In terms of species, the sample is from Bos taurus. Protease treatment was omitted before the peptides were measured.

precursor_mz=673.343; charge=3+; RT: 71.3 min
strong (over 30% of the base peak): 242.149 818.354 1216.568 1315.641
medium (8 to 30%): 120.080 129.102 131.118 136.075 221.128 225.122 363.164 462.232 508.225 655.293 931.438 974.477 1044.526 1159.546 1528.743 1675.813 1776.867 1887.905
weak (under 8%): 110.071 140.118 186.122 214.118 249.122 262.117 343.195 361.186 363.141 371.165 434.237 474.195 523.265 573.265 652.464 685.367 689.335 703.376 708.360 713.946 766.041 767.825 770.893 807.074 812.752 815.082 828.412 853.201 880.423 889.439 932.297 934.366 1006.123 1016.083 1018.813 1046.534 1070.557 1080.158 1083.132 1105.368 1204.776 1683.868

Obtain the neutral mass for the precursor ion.
A neutral mass of 2017.007 Da follows from (m/z − 1.00728) × 3.

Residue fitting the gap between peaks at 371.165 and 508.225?
The difference is 137.060, which corresponds to histidine (H), residue mass 137.059.

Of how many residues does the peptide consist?
The peptide has 17 residues.

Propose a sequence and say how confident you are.
IQTFNVVGDLLYFHQHS
How sure: 0.99
Close rivals: none found

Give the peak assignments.
110.071 = immonium H | 120.080 = immonium F | 136.075 = immonium Y | 186.122 = internal NV-CO | 214.118 = internal NV | 221.128 = internal TF-CO | 225.122 = b2-NH3 | 242.149 = b2 | 249.122 = internal TF | 262.117 = internal FN | 343.195 = b3 | 361.186 = internal FNV | 363.164 = internal TFN | 371.165 = y3 | 462.232 = internal TFNV | 508.225 = y4 | 655.293 = y5 | 685.367 = b6-H2O | 703.376 = b6 | 818.354 = y6 | 880.423 = y15-NH3++ | 931.438 = y7 | 974.477 = b9 | 1044.526 = y8 | 1070.557 = b10-NH3 | 1159.546 = y9 | 1216.568 = y10 | 1315.641 = y11 | 1528.743 = y13 | 1675.813 = y14 | 1776.867 = y15 | 1887.905 = y16-NH3